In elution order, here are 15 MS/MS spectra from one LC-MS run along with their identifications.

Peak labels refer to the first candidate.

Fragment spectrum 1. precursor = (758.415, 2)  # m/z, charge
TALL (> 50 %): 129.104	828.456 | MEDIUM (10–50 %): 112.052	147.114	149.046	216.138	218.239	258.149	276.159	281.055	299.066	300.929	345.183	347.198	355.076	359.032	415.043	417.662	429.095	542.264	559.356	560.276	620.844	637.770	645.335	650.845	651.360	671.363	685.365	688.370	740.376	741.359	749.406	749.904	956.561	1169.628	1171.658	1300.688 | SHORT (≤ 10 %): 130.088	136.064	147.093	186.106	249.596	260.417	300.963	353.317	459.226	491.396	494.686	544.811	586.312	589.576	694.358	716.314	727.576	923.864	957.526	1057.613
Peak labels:
  828.46 y8
  129.10 y1-H2O
  688.37 b6
  650.85 y12(2+)
  347.20 y3
  749.90 p-NH3(2+)
  749.41 p-H2O(2+)
  956.56 y9
  216.14 b2
  559.36 y5
  147.11 y1
  276.16 y2
  345.18 b3
  685.37 b13(2+)
  1169.63 b11
  258.15 y2-H2O
  1171.66 y11
  542.26 b5-H2O
  1300.69 y12
  620.84 b12(2+)
  560.28 b5
  459.23 b4
  1057.61 y10
  130.09 y1-NH3
Possible peptides:
1) SKENTKPGDIVAEK (confidence 0.99)
Formula: C64H110N18O24; Calculated monoisotopic mass: 1514.7940 Da; Cleavages seen: 9 of 13; Stretches of unproven order: S1-K2, P7-D9, I10-V11

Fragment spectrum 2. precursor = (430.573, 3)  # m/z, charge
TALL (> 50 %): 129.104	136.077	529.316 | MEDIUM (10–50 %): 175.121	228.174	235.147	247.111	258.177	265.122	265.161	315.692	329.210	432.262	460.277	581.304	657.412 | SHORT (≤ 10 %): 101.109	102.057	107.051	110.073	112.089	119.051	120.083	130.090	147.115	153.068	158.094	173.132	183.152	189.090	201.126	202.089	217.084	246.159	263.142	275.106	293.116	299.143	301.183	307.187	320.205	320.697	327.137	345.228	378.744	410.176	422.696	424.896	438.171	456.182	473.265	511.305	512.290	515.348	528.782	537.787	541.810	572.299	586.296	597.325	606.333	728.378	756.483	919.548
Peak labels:
  581.30 y10(2+)
  258.18 y4(2+)
  175.12 y1
  315.69 y5(2+)
  424.90 p-NH3(3+)
  537.79 y9(2+)
  473.27 y8(2+)
  102.06 E immonium
  572.30 y10-H2O(2+)
  528.78 y9-H2O(2+)
  101.11 a1
  728.38 y6-NH3
  112.09 R-NH3 immonium
  515.35 y4
  158.09 y1-NH3
Possible peptides:
1) KSESLDDALRR (confidence 0.90)
Formula: C52H92N18O20; Calculated monoisotopic mass: 1288.6735 Da; Cleavages seen: 6 of 10; Species: Leuconostoc gelidum; Stretches of unproven order: S4-D6, A8-R10

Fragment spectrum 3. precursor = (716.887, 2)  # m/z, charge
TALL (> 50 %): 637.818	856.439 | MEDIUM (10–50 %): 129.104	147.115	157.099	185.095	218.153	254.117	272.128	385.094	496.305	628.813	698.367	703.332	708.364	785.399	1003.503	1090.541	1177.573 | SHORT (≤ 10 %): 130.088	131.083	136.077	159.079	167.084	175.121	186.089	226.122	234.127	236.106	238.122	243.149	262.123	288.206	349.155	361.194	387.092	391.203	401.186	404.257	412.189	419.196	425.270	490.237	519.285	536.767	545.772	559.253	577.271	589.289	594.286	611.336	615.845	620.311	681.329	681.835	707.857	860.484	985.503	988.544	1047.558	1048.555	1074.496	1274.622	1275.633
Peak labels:
  218.15 y2
  129.10 y1-H2O
  147.12 y1
  988.54 y9
  860.48 y8
  404.26 y4
  615.85 y11(2+)
  519.29 y5
  130.09 y1-NH3
Possible peptides:
1) MANKQELVDSVAK (confidence 0.90)
Formula: C60H105N17O21S; Calculated monoisotopic mass: 1431.7392 Da; Cleavages seen: 7 of 12; Species: Leuconostoc gelidum; Stretches of unproven order: M1-A2, N3-K4, E6-V8, S10-V11
Probable second peptide in the scan: ASPSSFASSDAHLR [z=2] - b2 159.08, y1 175.12, y2 288.21, y3 425.27, y4 496.31, b6 577.27, y5 611.34, y6 698.37, y7 785.40, y8 856.44, y9 1003.50, y10 1090.54, y11 1177.57, y12 1274.62

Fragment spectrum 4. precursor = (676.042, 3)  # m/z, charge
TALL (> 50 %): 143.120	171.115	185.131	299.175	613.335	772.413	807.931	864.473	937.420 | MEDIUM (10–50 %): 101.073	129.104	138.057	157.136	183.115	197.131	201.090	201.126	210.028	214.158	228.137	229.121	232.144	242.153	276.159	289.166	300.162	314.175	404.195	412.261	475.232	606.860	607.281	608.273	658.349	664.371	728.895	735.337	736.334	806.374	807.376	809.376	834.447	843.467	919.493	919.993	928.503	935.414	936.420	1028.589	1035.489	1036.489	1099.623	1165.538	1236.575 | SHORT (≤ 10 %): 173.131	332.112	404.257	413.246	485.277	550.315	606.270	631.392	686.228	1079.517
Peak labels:
  143.12 a2
  807.93 y15(2+)
  864.47 y16(2+)
  299.18 b3
  185.13 internal-LA
  772.41 y14(2+)
  171.12 b2
  843.47 y7
  101.07 Q immonium
  919.99 y17-NH3(2+)
  928.50 y17(2+)
  157.14 internal-LA-CO
  201.13 internal-DL-CO
  129.10 y1-H2O
  1028.59 y9
  229.12 internal-DL
  664.37 y12(2+)
  214.16 internal-QL-CO
  606.86 y11(2+)
  728.90 y13(2+)
  1099.62 y10
  412.26 b4
  242.15 internal-QL
  276.16 y2
  300.16 internal-DLA
  228.14 internal-VQ
  919.49 y17-H2O(2+)
  332.11 internal-SED
  404.26 y3
  485.28 internal-NIKE
  550.32 y10(2+)
Possible peptides:
1) AVQLASEDLAGKPDNIKEK (confidence 0.99)
Formula: C87H148N24O31; Calculated monoisotopic mass: 2025.0742 Da; Cleavages seen: 12 of 18; Stretches of unproven order: A1-V2, G11-K12, P13-I16, E18-K19

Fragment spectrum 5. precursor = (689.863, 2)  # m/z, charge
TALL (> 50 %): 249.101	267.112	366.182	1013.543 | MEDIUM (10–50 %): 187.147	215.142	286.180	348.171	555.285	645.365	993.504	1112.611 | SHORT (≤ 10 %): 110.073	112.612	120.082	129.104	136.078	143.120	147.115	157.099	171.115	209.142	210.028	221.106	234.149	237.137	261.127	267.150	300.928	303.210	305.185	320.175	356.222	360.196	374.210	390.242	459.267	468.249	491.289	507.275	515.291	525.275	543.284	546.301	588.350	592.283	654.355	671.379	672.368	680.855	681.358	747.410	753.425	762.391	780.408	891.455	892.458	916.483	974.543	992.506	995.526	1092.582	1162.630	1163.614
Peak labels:
  267.11 b2
  1013.54 y9
  366.18 b3
  249.10 b2-H2O
  348.17 b3-H2O
  286.18 internal-VVS
  1112.61 y10
  555.29 y5
  360.20 internal-VPY
  654.36 y6
  459.27 internal-VPYV
  129.10 y1-H2O
  468.25 y4
  147.12 y1
  507.28 y9(2+)
  234.15 y2
  753.43 y7
  261.13 internal-PY
  995.53 y9-H2O
  916.48 y8
  237.14 internal-HV
  110.07 H immonium
  305.19 y3
  681.36 p-H2O(2+) 13C
  546.30 internal-PYVVS
  680.86 p-H2O(2+)
  136.08 Y immonium
  209.14 internal-HV-CO
Possible peptides:
1) EHVPYVVSYASK (confidence 0.99)
Formula: C64H95N15O19; Calculated monoisotopic mass: 1377.6929 Da; Cleavages seen: 10 of 11; Stretches of unproven order: E1-H2

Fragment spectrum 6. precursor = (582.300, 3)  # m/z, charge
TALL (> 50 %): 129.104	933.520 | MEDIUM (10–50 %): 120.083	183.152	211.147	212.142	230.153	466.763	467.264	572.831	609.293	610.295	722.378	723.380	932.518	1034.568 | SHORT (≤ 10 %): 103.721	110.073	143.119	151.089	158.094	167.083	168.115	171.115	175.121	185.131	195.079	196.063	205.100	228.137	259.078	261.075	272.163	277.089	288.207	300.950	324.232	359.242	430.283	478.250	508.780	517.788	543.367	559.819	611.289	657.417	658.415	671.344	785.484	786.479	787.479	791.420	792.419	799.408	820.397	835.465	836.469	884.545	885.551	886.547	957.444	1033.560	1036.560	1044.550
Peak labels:
  120.08 F immonium
  175.12 y1
  205.10 b2
  820.40 y8
  799.41 y16(2+)
  671.34 y13(2+)
  957.44 y9
  110.07 H immonium
  158.09 y1-NH3
Possible peptides:
1) FGAQTAVLHSGLSDGER (confidence 0.90)
Formula: C74H117N23O26; Calculated monoisotopic mass: 1743.8540 Da; Cleavages seen: 6 of 16; Stretches of unproven order: A3-Q4, T5-L8, S10-E16
Probable second peptide in the scan: KTPIIMMTAR [z=2] - b2 230.15, y4 478.25, y5 609.29, y6 722.38, y7 835.47, y8 932.52, y9 1033.56

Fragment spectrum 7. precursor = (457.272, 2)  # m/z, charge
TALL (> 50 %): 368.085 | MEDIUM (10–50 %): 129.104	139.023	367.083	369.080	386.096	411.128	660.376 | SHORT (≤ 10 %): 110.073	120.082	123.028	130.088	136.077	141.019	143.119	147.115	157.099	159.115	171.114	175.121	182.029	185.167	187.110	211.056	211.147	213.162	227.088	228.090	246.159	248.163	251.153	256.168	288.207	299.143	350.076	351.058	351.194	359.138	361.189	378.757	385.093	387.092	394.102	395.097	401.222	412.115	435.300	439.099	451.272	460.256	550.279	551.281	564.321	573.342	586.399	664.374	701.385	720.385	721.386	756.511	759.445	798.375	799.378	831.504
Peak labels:
  185.17 a2
  351.19 y5(2+)
  110.07 H immonium
  175.12 y1
  564.32 y4
  120.08 F immonium
  701.39 y5
  213.16 b2
  288.21 y2
Possible peptides:
1) VLHFEIR (confidence 0.90)
Formula: C43H68N12O10; Calculated monoisotopic mass: 912.5181 Da; Cleavages seen: 4 of 6; Stretches of unproven order: V1-L2, F4-E5

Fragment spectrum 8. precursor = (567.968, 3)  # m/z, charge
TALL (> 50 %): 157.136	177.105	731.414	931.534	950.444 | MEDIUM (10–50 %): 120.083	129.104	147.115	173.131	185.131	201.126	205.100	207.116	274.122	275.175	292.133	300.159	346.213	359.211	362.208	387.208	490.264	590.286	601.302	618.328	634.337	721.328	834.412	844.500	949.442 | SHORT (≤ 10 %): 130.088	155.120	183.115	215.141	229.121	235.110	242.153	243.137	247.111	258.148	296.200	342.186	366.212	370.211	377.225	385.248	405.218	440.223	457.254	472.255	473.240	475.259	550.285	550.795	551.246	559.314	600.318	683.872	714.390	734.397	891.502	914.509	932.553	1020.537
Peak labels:
  120.08 F immonium
  207.12 a2
  147.12 y1
  129.10 y1-H2O
  634.34 y11(2+)
  734.40 y13(2+)
  235.11 b2
  130.09 y1-NH3
  683.87 y12(2+)
Possible peptides:
1) SFTVTENGKEIFTTK (confidence 0.90)
Formula: C76H120N18O26; Calculated monoisotopic mass: 1700.8621 Da; Cleavages seen: 4 of 14; Stretches of unproven order: S1-F2, T5-T14
Probable second peptide in the scan: AIDLMDEAGAK [z=2] - b2 185.13, y3 275.18, b3 300.16, y4 346.21, y5 475.26, y6 590.29, y7 721.33, y8 834.41, y9 949.44

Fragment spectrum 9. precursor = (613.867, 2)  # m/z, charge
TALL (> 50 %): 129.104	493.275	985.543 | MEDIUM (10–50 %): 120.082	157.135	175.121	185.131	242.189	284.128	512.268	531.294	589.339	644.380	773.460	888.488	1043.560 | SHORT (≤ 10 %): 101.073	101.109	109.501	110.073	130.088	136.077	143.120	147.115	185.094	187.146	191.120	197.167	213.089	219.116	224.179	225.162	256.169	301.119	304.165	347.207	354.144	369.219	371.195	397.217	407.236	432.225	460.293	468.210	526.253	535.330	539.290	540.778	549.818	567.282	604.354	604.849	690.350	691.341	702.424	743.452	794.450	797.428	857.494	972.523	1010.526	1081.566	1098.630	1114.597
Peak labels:
  985.54 y9
  493.28 y9(2+)
  773.46 y7
  589.34 y5
  242.19 b2
  888.49 y8
  284.13 internal-PDA
  175.12 y1
  702.42 y6
  460.29 y4
  1098.63 y10
  224.18 b2-H2O
  549.82 y10(2+)
  347.21 y3
  225.16 b2-NH3
  101.11 a1
Possible peptides:
1) KLPDAIEIATR (confidence 0.99)
Formula: C54H95N15O17; Calculated monoisotopic mass: 1225.7030 Da; Cleavages seen: 9 of 10; Species: Leuconostoc gelidum; Stretches of unproven order: A9-T10

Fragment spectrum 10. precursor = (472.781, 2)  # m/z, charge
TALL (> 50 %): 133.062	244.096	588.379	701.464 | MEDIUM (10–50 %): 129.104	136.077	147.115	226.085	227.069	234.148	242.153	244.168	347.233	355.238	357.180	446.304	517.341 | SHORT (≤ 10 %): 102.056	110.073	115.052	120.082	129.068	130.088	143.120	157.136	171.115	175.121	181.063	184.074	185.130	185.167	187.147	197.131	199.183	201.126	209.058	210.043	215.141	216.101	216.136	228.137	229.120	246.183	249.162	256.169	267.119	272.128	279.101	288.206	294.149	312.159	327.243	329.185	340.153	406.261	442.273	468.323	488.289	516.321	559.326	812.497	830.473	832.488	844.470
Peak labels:
  244.10 b2
  588.38 y6
  701.46 y7
  347.23 y3
  517.34 y5
  234.15 y2
  227.07 b2-NH3
  129.10 y1-H2O
  242.15 internal-QL
  147.12 y1
  226.09 b2-H2O
  355.24 internal-LAAV
  446.30 y4
  357.18 b3
  201.13 internal-LS
  256.17 internal-LAA
  216.10 a2
  143.12 internal-AV-CO
  130.09 y1-NH3
  171.12 internal-AV
  185.13 internal-LA
  406.26 y8-H2O(2+)
  157.14 internal-LA-CO
  812.50 y8-NH3
  215.14 y4-NH3(2+)
  340.15 b3-NH3
  216.14 y2-H2O
  329.19 a3
Possible peptides:
1) DQLAAVLSK (confidence 0.99)
Formula: C41H73N11O14; Calculated monoisotopic mass: 943.5338 Da; Cleavages seen: 7 of 8; Stretches of unproven order: D1-Q2

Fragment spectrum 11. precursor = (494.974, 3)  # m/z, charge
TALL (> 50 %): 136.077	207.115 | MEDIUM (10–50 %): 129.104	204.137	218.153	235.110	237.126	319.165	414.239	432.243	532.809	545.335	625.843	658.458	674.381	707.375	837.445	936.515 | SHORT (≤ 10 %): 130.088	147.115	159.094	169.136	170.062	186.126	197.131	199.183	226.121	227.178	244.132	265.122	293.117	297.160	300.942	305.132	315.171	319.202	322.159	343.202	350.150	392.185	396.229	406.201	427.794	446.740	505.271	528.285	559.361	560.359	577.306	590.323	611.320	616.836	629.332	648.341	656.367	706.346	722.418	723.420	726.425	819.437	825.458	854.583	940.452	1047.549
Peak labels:
  129.10 y1-H2O
  658.46 y6
  218.15 y2
  629.33 b6
  147.12 y1
  315.17 b6(2+)
  226.12 b2-NH3
  611.32 b6-H2O
  427.79 y8(2+)
  130.09 y1-NH3
  854.58 y8
  528.29 b5
  319.20 y3
  825.46 b8
Possible peptides:
1) KNGVETPVLILTAK (confidence 0.90)
Formula: C67H119N17O20; Calculated monoisotopic mass: 1481.8817 Da; Cleavages seen: 6 of 13; Species: Leuconostoc gelidum; Stretches of unproven order: K1-E5, P7-V8
Probable second peptide in the scan: AYADKVYEIIDGK [z=3] - y2 204.14, b2 235.11, y3 319.17, y5 545.34, b6 648.34, y6 674.38, y7 837.45, y8 936.52, b8 940.45

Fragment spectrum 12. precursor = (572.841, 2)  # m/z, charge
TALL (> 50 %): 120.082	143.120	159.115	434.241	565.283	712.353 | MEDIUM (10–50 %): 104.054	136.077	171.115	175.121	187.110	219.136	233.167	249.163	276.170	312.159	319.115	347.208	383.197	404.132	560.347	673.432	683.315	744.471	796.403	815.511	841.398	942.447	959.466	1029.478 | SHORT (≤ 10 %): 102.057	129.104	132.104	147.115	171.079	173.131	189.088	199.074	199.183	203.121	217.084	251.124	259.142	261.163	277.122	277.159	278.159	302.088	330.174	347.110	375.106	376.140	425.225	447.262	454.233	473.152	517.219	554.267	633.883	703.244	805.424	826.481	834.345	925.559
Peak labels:
  560.35 y5
  312.16 b3-H2O
  744.47 y7
  673.43 y6
  815.51 y8
  383.20 b4-H2O
  447.26 y4
  129.10 y1-H2O
  199.07 b2-H2O
  454.23 b5-H2O
  102.06 a1
  217.08 b2
  147.12 y1
  189.09 a2
  330.17 b3
Possible peptides:
1) ESLAAILAQTK (confidence 0.90)
Formula: C50H89N13O17; Calculated monoisotopic mass: 1143.6499 Da; Cleavages seen: 7 of 10; Stretches of unproven order: E1-S2, A8-T10
Probable second peptide in the scan: SVYLEEFMK [z=2] - b2 187.11, y2 278.16, y3 425.23, y5 683.32, y6 796.40, y7 959.47

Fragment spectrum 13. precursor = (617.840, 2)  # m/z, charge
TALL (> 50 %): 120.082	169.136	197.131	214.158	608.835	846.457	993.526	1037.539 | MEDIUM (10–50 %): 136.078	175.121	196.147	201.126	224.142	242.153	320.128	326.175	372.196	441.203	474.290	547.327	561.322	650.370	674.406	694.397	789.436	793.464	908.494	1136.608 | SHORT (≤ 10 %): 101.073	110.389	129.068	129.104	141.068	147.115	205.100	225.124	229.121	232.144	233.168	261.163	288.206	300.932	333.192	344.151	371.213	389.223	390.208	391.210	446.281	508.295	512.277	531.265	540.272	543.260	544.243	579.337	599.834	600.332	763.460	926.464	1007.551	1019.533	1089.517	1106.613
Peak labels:
  993.53 y8
  120.08 F immonium
  846.46 y7
  608.84 p-H2O(2+)
  214.16 a2
  674.41 y5
  561.32 y4
  224.14 b2-H2O
  320.13 internal-FGD
  175.12 y1
  789.44 y6
  242.15 b2
  201.13 internal-IS
  372.20 b3-NH3
  474.29 y3
  288.21 y2
  543.26 b5-H2O
  233.17 internal-LF-CO
  544.24 b5-NH3
  389.22 b3
  229.12 internal-DI
  101.07 a1
  261.16 internal-LF
  225.12 b2-NH3
  1106.61 y9
  371.21 b3-H2O
Possible peptides:
1) QLFGDISWLR (confidence 0.99)
Formula: C58H87N15O15; Calculated monoisotopic mass: 1233.6506 Da; Cleavages seen: 9 of 9; Stretches of unproven order: none
Probable second peptide in the scan: FGLDHEINYIAASFVR [z=3] - b2 205.10, y4 508.30, y6 650.37, y7 763.46, b9 1089.52

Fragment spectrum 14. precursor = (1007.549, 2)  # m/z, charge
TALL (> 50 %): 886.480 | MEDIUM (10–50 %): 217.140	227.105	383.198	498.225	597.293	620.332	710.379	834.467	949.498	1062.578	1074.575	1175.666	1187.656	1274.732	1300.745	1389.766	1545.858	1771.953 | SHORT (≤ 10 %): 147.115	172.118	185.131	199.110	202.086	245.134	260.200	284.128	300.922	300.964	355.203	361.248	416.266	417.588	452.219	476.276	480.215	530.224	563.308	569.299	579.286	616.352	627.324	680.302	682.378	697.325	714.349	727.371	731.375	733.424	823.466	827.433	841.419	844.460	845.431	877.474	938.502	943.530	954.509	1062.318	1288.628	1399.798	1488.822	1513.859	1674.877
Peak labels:
  1300.75 y12
  1187.66 y11
  1074.58 y10
  943.53 y9
  844.46 y8
  697.33 b7-NH3
  714.35 b7
  616.35 y6
  731.38 y7
  827.43 b8
  416.27 y4
  1513.86 y14
  185.13 b2
Possible peptides:
1) AIDNSNVILMVIDAEAGIR (confidence 0.99)
Formula: C86H148N24O29S; Calculated monoisotopic mass: 2013.0565 Da; Cleavages seen: 10 of 18; Stretches of unproven order: A1-I2, D3-S5, N6-V7, A14-E15, A16-R19

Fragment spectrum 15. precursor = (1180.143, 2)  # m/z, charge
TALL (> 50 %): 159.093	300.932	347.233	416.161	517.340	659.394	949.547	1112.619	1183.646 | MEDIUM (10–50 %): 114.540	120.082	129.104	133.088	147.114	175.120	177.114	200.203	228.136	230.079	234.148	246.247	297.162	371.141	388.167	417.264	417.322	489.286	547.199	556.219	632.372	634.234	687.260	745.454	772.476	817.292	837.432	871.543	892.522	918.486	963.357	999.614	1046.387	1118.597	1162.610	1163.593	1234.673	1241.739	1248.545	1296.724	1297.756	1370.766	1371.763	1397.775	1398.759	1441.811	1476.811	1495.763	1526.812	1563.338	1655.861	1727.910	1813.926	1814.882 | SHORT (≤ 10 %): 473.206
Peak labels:
  659.39 y6
  1441.81 y13
  772.48 y7
  489.29 y4
  871.54 y8
  175.12 y1
  999.61 y9
  120.08 F immonium
  1241.74 y11
  1370.77 y12
  473.21 b4-H2O
Possible peptides:
1) EVDFLSNLAEELQVIGLTNVR (confidence 0.90)
Formula: C104H171N27O35; Calculated monoisotopic mass: 2358.2431 Da; Cleavages seen: 9 of 20; Species: Leuconostoc gelidum; Stretches of unproven order: E1-L8, E11-L12, G16-L17, T18-V20

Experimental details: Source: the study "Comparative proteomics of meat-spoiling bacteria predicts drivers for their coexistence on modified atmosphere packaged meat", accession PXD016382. Conditions of this sample: material: bacterial cells; medium: meat simulation medium; time: exponential growth phase. The digestion used trypsin. Acquisition: HCD on Q Exactive HF-X.